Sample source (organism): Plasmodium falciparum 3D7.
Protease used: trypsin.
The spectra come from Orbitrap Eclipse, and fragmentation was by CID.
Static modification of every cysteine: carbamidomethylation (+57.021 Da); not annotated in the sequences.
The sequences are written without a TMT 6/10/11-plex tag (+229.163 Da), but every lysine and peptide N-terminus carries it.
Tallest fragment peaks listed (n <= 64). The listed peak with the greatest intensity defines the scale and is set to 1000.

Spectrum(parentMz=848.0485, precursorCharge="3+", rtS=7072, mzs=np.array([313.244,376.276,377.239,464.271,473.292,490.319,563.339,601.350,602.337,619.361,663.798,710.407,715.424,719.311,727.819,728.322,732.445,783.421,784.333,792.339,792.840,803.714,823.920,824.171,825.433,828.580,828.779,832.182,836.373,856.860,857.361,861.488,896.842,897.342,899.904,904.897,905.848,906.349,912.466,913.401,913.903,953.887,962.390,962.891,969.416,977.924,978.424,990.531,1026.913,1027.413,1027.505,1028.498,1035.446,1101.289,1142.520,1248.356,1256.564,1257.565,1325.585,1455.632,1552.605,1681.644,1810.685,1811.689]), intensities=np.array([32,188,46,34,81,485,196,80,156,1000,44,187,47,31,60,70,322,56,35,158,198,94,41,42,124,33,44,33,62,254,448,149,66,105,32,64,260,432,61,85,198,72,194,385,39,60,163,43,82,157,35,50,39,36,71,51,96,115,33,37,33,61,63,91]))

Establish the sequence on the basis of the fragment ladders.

The uncharged mass of the precursor at m/z 848.0485 (3+) is 2541.124 Da.

y ions read from the C-terminal end; the starting point is water plus a proton (19.018):
y1 376.276: +357.258 = K(+229.16)
y2 490.319: +114.043 = N
y3 619.361: +129.042 = E
y4 732.445: +113.084 = L/I
y5 861.488: +129.043 = E
y6 990.531: +129.043 = E
Whole peptide (MH+) minus the last y ion: 1551.60 = a gap, left open

b series, reading in from the N-terminus, initial value a proton (1.007):
b1 377.239: +376.232 = F with the terminal +229.16
b2 464.271: +87.032 = S
b3 563.339: +99.068 = V
b4 710.407: +147.068 = F
b5 825.433: +115.026 = D
b6 912.466: +87.033 = S
b8 1142.520: +230.054 = tentatively D + D
b9 1256.564: +114.044 = N
b? 1552.605: +296.041 = a gap, left open
b? 1681.644: +129.039 = E
b? 1810.685: +129.041 = E

These singly charged ions give only part of the sequence: FSVFDS{230.054}N{296.041}EELENK. L = Leu or Ile.

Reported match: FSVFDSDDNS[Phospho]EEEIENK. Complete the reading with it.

DD accounts for the 230.054 gap (calc. 230.054).
S[Phospho]E accounts for the 296.041 gap (calc. 296.041).
Whole peptide: calculated 2541.120 Da, measured 2541.124.

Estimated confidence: almost certain
Matched peaks:
376.276 → y1
490.319 → y2
619.361 → y3
732.445 → y4
861.488 → y5
990.531 → y6
377.239 → b1
464.271 → b2
563.339 → b3
710.407 → b4
825.433 → b5
912.466 → b6
1142.520 → b8
1256.564 → b9
1552.605 → b11
1681.644 → b12
1810.685 → b13
473.292 → y2-NH3
601.350 → y3-H2O
602.337 → y3-NH3
715.424 → y4-NH3
1325.585 → b10-H3PO4
1257.565 → b9 isotope
1811.689 → b13 isotope